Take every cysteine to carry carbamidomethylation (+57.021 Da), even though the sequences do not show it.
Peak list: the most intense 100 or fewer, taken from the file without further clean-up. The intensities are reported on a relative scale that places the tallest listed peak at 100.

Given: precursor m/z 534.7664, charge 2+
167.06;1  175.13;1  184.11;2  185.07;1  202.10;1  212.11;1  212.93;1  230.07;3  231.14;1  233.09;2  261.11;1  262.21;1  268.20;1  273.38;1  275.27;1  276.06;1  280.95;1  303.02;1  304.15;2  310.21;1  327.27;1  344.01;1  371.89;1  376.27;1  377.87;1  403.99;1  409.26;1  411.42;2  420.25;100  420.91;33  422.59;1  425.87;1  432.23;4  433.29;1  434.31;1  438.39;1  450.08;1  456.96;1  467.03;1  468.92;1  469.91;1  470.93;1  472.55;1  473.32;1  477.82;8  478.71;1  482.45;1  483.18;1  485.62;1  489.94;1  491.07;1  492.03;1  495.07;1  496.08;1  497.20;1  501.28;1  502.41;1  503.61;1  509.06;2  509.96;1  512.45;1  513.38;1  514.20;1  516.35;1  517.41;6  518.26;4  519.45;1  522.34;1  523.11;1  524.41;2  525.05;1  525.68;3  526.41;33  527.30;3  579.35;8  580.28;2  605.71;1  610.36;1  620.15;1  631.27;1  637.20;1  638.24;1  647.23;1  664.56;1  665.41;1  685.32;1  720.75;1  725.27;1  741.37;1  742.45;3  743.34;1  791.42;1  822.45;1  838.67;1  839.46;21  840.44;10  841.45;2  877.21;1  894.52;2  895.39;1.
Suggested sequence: NDPYFKER
ID confidence: 99%
Competing matches: none in contention
PTMs: none; Molecular formula: C48H69N13O15; Monoisotopic mass: 1067.5036 Da; Mass error: +13.7 ppm; Bond coverage: 7 of 7; Neutral mass: 1067.518 Da; Residues the ladder does not order: none
Marked peaks:
mz,ion
230.07,b2
304.15,y2
420.25,y6++
432.23,y3
433.29,y3 13C
477.82,y7++
525.68,parent-H2O++
579.35,y4
580.28,y4 13C
742.45,y5
743.34,y5 13C
839.46,y6
840.44,y6 13C
894.52,b7
895.39,b7 13C

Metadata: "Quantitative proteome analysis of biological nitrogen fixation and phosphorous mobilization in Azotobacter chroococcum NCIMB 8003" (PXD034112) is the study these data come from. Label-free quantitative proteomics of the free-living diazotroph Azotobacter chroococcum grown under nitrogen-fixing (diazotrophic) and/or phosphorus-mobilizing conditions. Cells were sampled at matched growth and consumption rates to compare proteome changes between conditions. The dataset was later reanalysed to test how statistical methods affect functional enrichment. Sample conditions: organism: Azotobacter chroococcum; strain: NCIMB 8003; material: cells. Peptides were generated by digestion with trypsin. The mass spectrometer used was Orbitrap Fusion, with CID as the fragmentation method. Fragment tolerance: 0.5 m/z.